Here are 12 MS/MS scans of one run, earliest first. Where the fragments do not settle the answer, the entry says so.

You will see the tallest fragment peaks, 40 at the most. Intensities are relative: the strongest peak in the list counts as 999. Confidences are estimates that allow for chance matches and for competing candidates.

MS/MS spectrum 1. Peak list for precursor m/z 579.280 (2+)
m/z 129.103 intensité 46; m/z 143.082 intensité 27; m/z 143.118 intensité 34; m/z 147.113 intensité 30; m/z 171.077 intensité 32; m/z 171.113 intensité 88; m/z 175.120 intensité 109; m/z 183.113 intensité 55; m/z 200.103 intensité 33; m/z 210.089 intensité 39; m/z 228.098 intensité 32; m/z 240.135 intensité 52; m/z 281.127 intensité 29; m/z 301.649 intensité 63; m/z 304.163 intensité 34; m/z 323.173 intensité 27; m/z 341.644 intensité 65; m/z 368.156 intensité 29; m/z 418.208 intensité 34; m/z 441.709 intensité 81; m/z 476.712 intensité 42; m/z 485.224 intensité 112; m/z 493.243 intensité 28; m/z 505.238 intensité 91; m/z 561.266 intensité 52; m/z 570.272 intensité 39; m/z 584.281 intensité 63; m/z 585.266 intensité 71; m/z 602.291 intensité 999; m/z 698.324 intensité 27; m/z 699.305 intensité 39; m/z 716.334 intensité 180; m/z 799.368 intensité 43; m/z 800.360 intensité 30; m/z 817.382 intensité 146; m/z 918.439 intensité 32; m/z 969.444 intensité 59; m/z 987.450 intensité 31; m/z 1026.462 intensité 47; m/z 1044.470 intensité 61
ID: LGS[Dehydrated]TTNPSNER (0.70); LGST[Dehydrated]TNPSNER (0.20)
Positional isomers that this scan does not fully resolve.
Labelled peaks, taking the likeliest candidate: {"y1": 175.120, "y2": 304.163, "y3": 418.208, "y4": 505.238, "y5": 602.291, "y5++": 301.649, "y6": 716.334, "y7": 817.382, "y9": 987.450, "y10": 1044.470, "b2": 171.113, "b3": 240.135, "y5-H2O": 584.281, "y5-NH3": 585.266, "y6-H2O": 698.324, "y6-NH3": 699.305, "y7-H2O": 799.368, "y7-NH3": 800.360, "y9-H2O": 969.444, "y9-H2O++": 485.224, "y10-H2O": 1026.462, "b4-H2O": 323.173, "a2": 143.118, "p-H2O++": 570.272, "S[Dehydrated]T-CO internal": 143.082, "S[Dehydrated]T internal": 171.077, "GS[Dehydrated]T-H2O internal": 210.089, "GS[Dehydrated]T internal": 228.098}

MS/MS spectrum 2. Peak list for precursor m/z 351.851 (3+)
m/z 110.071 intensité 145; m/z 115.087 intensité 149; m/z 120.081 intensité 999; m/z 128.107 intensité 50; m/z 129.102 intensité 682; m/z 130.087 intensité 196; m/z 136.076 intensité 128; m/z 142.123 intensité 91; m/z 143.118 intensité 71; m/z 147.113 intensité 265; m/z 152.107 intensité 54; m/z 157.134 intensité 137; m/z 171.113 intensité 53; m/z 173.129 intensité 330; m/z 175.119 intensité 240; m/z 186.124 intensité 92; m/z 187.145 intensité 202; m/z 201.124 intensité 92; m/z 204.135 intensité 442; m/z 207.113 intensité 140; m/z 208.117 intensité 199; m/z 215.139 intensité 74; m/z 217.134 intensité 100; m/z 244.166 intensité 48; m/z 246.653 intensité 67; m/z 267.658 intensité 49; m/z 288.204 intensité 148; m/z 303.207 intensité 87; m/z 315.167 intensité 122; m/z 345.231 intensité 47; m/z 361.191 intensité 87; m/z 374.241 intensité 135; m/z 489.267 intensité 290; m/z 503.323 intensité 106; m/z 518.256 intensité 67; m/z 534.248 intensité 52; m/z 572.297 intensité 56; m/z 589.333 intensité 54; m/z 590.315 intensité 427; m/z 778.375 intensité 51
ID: FKPFSNEGK (0.99)
Chemical formula: C49H72N12O14
Bond coverage: 5 of 8
Labelled peaks: {"y1": 147.113, "y2": 204.135, "y5": 534.248, "y7": 778.375, "b6++": 361.191, "y1-H2O": 129.102, "y1-NH3": 130.087, "y2-H2O": 186.124, "y3-H2O": 315.167, "a3": 345.231, "imm. F": 120.081}

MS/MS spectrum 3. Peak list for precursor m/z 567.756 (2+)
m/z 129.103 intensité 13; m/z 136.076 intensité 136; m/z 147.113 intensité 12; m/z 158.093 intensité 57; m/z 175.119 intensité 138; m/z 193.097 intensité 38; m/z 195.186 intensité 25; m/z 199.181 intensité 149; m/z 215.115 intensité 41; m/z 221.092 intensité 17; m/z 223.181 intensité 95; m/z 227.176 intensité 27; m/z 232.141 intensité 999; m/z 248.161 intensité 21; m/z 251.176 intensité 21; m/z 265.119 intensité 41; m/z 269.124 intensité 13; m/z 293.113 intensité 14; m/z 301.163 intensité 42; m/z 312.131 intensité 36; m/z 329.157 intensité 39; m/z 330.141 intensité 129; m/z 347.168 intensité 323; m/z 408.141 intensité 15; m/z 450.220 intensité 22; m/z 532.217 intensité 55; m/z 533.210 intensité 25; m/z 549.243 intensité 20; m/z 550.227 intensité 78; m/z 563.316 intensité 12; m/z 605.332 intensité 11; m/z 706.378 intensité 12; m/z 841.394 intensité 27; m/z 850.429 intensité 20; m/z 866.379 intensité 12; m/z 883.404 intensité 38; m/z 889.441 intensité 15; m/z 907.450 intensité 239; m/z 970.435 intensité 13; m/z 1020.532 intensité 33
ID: YEDYISDTK via the M+1 peak (0.90)
Chemical formula: C50H72N10O20
Bond coverage: 6 of 8
Labelled peaks: {"y1": 147.113, "y2": 248.161, "y4": 450.220, "y7": 841.394, "y8": 970.435, "b2": 293.113, "b3": 408.141, "y1-H2O": 129.103, "a2": 265.119, "imm. Y": 136.076}

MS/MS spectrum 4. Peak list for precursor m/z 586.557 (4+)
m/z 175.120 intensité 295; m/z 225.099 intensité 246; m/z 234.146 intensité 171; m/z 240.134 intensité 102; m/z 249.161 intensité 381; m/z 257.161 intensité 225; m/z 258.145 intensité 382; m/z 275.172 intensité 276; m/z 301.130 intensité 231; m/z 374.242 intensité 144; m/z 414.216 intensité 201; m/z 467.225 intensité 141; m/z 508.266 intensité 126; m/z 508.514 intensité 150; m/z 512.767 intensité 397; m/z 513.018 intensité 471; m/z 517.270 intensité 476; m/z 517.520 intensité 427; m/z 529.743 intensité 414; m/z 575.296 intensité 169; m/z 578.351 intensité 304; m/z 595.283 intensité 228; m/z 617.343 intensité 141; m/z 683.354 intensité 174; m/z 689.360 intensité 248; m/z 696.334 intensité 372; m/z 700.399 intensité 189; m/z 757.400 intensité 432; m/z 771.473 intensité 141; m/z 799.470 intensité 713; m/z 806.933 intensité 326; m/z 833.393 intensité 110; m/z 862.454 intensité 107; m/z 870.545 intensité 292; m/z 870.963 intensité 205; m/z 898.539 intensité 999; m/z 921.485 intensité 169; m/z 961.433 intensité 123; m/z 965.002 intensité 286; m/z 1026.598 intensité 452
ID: LYHSTQVSVRPLQHTQYER via the M+1 peak (0.99)
Chemical formula: C103H160N32O31
Bond coverage: 12 of 18
Labelled peaks: {"y1": 175.120, "y3": 467.225, "y4": 595.283, "y5": 696.334, "y6": 833.393, "y12++": 757.400, "y13++": 806.933, "y14++": 870.963, "y15++": 921.485, "y16++": 965.002, "y17+++": 689.360, "y17++++": 517.270, "b3": 414.216, "b9++": 508.266, "y14-NH3++": 862.454, "a2": 249.161, "y17++++ M+1": 517.520}

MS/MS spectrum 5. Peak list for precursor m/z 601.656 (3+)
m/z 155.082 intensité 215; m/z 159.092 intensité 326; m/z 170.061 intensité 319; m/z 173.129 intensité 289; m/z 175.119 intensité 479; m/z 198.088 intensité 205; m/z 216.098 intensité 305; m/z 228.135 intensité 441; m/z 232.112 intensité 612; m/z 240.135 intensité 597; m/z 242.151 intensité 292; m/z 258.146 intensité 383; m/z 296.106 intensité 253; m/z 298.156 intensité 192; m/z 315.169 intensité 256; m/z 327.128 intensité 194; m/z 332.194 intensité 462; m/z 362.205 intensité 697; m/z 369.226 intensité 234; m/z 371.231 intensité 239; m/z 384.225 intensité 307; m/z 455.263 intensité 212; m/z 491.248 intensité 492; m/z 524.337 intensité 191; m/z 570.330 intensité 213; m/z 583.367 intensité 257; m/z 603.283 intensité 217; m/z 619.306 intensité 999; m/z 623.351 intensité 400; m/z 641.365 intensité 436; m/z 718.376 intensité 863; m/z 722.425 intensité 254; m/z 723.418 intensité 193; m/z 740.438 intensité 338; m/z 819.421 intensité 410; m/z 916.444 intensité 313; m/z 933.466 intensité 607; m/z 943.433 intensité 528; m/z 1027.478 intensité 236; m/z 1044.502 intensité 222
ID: EKLQAAVQNTVQESQK via the M+2 peak (0.99)
Chemical formula: C75H129N23O28
Bond coverage: 11 of 15
Labelled peaks: {"y3": 362.205, "y4": 491.248, "y5": 619.306, "y6": 718.376, "y7": 819.421, "y8": 933.466, "b2": 258.146, "b3": 371.231, "b5": 570.330, "b6": 641.365, "b7": 740.438, "y8-NH3": 916.444, "y9-NH3": 1044.502, "b2-H2O": 240.135, "b6-H2O": 623.351, "b7-H2O": 722.425, "NT-H2O internal": 198.088, "NT internal": 216.098, "VQ internal": 228.135, "LQ internal": 242.151, "NTV internal": 315.169, "LQAA internal": 384.225}

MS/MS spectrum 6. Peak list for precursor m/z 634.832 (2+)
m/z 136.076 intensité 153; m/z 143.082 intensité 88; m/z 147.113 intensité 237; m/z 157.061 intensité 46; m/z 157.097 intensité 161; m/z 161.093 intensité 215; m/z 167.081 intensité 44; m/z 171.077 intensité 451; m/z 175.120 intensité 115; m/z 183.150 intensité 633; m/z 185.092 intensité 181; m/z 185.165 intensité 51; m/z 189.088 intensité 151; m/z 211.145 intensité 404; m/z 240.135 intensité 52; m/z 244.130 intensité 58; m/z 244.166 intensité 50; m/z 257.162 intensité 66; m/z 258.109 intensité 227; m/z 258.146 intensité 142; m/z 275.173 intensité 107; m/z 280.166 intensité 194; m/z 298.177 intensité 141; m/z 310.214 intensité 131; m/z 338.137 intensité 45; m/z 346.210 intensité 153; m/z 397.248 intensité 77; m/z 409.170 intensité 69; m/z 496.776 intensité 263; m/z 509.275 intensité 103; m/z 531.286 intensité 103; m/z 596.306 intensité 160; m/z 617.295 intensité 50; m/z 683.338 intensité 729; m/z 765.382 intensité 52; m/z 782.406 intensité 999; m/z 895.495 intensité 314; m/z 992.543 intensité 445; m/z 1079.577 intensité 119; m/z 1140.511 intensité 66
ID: TSSPIVSSYAQK via the M+1 peak (0.99)
Chemical formula: C55H90N14O20
Bond coverage: 10 of 11
Labelled peaks: {"y1": 147.113, "y2": 275.173, "y3": 346.210, "y4": 509.275, "y5": 596.306, "y6": 683.338, "y7": 782.406, "y8": 895.495, "y9": 992.543, "y9++": 496.776, "y10": 1079.577, "b2": 189.088, "y2-H2O": 257.162, "y2-NH3": 258.146, "y7-NH3": 765.382, "y10-H2O++": 531.286, "b2-H2O": 171.077, "b3-H2O": 258.109, "a2": 161.093, "SP-CO internal": 157.097, "SP-H2O internal": 167.081, "PI-CO internal": 183.150, "SP internal": 185.092, "PI internal": 211.145, "SPI-H2O internal": 280.166, "SPI internal": 298.177, "PIV internal": 310.214, "SSY internal": 338.137, "SPIV internal": 397.248, "SSYA internal": 409.170, "imm. Y": 136.076}

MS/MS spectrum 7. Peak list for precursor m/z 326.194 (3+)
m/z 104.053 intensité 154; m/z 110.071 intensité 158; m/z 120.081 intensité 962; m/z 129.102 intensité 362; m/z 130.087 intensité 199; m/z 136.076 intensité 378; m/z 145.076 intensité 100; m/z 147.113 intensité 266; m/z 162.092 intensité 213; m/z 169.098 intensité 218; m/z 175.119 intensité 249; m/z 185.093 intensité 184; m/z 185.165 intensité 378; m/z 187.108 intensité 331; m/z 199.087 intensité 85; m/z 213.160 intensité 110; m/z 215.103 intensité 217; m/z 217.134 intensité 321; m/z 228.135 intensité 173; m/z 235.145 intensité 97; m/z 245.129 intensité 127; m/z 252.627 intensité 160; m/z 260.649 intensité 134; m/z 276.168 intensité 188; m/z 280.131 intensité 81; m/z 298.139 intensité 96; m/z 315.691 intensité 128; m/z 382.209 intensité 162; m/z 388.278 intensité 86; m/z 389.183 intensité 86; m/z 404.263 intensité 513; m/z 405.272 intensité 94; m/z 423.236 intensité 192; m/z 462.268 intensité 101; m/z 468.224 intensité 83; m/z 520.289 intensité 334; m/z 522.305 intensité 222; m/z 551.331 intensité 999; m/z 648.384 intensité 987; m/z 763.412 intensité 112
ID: IVDPFTRK via the M+1 peak (0.99)
Chemical formula: C45H74N12O12
Bond coverage: 5 of 7
Labelled peaks: {"y1": 147.113, "y3": 404.263, "y4": 551.331, "y4++": 276.168, "y5": 648.384, "y6": 763.412, "y6++": 382.209, "b2": 213.160, "y1-H2O": 129.102, "y1-NH3": 130.087, "y5-H2O++": 315.691, "a2": 185.165, "VD-CO internal": 187.108, "VD internal": 215.103, "PF-CO internal": 217.134, "PF internal": 245.129, "imm. F": 120.081}

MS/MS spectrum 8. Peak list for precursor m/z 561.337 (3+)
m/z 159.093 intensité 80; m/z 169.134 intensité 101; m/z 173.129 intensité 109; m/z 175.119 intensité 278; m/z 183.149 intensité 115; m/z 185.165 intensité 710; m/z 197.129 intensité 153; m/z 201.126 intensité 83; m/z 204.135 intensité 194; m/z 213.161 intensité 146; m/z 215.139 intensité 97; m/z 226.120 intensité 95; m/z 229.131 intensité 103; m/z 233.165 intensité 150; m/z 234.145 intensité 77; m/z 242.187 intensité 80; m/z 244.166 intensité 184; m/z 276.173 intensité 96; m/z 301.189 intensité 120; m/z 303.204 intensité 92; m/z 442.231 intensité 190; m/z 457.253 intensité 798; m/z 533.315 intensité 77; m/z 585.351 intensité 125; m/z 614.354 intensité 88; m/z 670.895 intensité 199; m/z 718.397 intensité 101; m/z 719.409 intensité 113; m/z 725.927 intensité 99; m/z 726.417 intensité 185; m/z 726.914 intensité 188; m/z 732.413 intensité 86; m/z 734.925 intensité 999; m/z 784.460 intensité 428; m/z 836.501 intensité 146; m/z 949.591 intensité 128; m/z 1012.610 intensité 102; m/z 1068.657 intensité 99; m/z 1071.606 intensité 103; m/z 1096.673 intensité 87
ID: LVQLRPELFKPQGR via the M+1 peak (0.99)
Chemical formula: C77H129N23O19
Bond coverage: 10 of 13
Labelled peaks: {"y1": 175.119, "y4": 457.253, "y4++": 229.131, "y5": 585.351, "y6": 732.413, "y9": 1071.606, "y10++": 614.354, "y11++": 670.895, "y12++": 734.925, "y13++": 784.460, "b2": 213.161, "b7": 836.501, "b8": 949.591, "y12-H2O++": 725.927, "y12-NH3++": 726.417, "a2": 185.165, "PQ internal": 226.120, "FK internal": 276.173, "y12-NH3++ M+1": 726.914}

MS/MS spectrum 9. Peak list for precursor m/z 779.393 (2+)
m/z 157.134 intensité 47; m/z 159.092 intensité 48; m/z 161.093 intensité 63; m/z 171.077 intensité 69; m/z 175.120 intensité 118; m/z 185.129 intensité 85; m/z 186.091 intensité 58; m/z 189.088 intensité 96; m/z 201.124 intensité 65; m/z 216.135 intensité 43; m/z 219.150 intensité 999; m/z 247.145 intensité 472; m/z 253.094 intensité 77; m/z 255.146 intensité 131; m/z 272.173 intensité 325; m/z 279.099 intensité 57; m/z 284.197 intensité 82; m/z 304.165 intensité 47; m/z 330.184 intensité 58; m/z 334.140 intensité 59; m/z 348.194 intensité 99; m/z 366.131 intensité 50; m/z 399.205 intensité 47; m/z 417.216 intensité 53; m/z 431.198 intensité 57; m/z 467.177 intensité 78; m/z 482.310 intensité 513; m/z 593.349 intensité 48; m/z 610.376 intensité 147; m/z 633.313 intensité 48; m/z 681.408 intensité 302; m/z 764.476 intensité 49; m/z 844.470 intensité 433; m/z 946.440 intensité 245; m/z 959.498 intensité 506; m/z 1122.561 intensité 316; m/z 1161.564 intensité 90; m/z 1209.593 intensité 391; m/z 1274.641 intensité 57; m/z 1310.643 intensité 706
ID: FVTSYDYAQPIPR via the M+1 peak (0.99)
Chemical formula: C73H105N17O21
Bond coverage: 9 of 12
Labelled peaks: {"y1": 175.120, "y2": 272.173, "y4": 482.310, "y6": 681.408, "y7": 844.470, "y8": 959.498, "y9": 1122.561, "y10": 1209.593, "y11": 1310.643, "b2": 247.145, "b3": 348.194, "y2-NH3": 255.146, "y5-NH3": 593.349, "b3-H2O": 330.184, "b4-H2O": 417.216, "a2": 219.150, "TS-CO internal": 161.093, "TS-H2O internal": 171.077, "TS internal": 189.088, "VT internal": 201.124, "YD internal": 279.099, "SYD internal": 366.131, "TSYD internal": 467.177}

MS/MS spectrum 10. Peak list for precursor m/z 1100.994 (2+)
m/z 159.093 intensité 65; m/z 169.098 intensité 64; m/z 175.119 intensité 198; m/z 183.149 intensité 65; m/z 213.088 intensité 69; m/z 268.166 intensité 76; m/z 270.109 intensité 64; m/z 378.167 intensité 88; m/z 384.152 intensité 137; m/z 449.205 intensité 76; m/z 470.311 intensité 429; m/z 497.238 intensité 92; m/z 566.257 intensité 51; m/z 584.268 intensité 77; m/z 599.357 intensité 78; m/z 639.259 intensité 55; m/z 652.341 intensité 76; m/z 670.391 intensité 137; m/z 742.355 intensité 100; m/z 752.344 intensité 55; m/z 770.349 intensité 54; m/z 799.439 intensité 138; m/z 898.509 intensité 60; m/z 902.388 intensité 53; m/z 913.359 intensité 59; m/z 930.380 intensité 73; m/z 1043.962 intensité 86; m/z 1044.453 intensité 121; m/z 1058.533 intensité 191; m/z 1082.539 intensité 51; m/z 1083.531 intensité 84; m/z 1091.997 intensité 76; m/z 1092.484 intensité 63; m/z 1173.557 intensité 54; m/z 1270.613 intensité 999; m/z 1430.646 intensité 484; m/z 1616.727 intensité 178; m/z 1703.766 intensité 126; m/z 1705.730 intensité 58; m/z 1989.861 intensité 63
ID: LPDGNSWC[Carbamidomethyl]PDC[Carbamidomethyl]VEAEPVVR via the M+1 peak (0.99)
Chemical formula: C93H142N26O32S2
Bond coverage: 14 of 18
Labelled peaks: {"y1": 175.119, "y4": 470.311, "y5": 599.357, "y6": 670.391, "y7": 799.439, "y8": 898.509, "y9": 1058.533, "y10": 1173.557, "y11": 1270.613, "y12": 1430.646, "y13": 1616.727, "y14": 1703.766, "y17": 1989.861, "y18++": 1043.962, "b5": 497.238, "b6": 584.268, "b7": 770.349, "b8": 930.380, "b6-H2O": 566.257, "b7-H2O": 752.344, "b8-NH3": 913.359, "a2": 183.149, "a7": 742.355, "a8": 902.388, "p-NH3++": 1091.997, "PD internal": 213.088, "PDG internal": 270.109, "PDGN internal": 384.152, "imm. W": 159.093}

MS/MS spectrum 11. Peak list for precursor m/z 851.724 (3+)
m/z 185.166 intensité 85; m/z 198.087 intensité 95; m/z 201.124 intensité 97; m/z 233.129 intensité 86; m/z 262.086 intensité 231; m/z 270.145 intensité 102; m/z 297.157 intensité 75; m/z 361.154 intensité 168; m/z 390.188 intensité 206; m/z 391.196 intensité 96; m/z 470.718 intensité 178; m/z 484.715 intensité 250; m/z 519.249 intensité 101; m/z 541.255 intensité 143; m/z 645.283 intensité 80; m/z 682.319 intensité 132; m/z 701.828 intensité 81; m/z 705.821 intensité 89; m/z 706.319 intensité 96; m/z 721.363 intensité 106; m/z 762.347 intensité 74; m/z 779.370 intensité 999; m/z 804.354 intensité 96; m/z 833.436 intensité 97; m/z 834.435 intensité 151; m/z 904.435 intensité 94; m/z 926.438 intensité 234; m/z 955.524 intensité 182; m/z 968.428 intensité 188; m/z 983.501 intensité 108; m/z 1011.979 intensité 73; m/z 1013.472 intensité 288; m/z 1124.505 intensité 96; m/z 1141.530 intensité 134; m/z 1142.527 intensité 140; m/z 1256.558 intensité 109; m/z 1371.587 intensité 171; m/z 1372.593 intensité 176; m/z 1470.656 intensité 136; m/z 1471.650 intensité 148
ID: M[Oxidation]NVFHWHIVDDQSFPYQSER via the M+2 peak (0.99)
Chemical formula: C115H159N31O34S
Bond coverage: 15 of 19
Labelled peaks: {"y3": 391.196, "y4": 519.249, "y5": 682.319, "y6": 779.370, "y6++": 390.188, "y7": 926.438, "y8": 1013.472, "y9": 1141.530, "y10": 1256.558, "y11": 1371.587, "y12": 1470.656, "b2": 262.086, "b3": 361.154, "b5": 645.283, "b7": 968.428, "b7++": 484.715, "b8++": 541.255, "b11++": 705.821, "b18++": 1124.505, "y6-NH3": 762.347, "b2-CH4SO": 198.087, "b3-CH4SO": 297.157, "b13-H2O++": 804.354, "b11++ M+1": 706.319, "y9 M+1": 1142.527, "y11 M+1": 1372.593, "y12 M+1": 1471.650}

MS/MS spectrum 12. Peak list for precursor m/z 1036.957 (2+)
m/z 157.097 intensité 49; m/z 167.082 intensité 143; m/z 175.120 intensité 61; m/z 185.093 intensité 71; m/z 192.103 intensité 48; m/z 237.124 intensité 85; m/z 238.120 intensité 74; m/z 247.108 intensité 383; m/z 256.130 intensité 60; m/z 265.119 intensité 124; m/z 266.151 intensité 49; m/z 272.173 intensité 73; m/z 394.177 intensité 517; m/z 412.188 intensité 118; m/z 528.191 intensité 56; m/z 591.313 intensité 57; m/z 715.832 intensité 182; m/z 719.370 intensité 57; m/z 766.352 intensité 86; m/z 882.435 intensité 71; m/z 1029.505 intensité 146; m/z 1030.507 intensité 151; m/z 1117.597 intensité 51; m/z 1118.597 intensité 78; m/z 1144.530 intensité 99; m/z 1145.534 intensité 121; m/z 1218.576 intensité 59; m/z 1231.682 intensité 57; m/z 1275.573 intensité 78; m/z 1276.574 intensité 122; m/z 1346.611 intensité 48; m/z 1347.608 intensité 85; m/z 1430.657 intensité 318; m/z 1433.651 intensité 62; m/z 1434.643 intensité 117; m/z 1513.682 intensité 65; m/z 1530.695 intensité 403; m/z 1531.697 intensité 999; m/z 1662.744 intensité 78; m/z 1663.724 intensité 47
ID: YTFMPSAMDFYQTSLRD (0.99)
Chemical formula: C93H133N21O29S2
Bond coverage: 11 of 16
Labelled peaks: {"y5": 591.313, "y6": 719.370, "y7": 882.435, "y8": 1029.505, "y9": 1144.530, "y10": 1275.573, "y11": 1346.611, "y12": 1433.651, "y13": 1530.695, "b2": 265.119, "b3": 412.188, "y13-NH3": 1513.682, "b2-H2O": 247.108, "b3-H2O": 394.177, "a2": 237.124, "PS-CO internal": 157.097, "PS-H2O internal": 167.082, "PS internal": 185.093, "PSA-H2O internal": 238.120, "PSA internal": 256.130, "y8 M+1": 1030.507, "y9 M+1": 1145.534, "y10 M+1": 1276.574}

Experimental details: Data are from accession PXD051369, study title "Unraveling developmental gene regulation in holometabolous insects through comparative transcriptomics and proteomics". In terms of species, the sample is from Bombyx mori. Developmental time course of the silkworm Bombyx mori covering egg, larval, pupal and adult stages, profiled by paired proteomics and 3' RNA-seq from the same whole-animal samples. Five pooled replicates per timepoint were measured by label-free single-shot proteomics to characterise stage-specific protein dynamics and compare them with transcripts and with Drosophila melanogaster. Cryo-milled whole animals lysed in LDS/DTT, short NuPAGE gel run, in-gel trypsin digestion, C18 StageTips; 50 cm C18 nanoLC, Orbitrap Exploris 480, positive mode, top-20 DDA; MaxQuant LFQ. For digestion, trypsin was used. Precursors were fragmented using HCD; instrument: Orbitrap Exploris 480.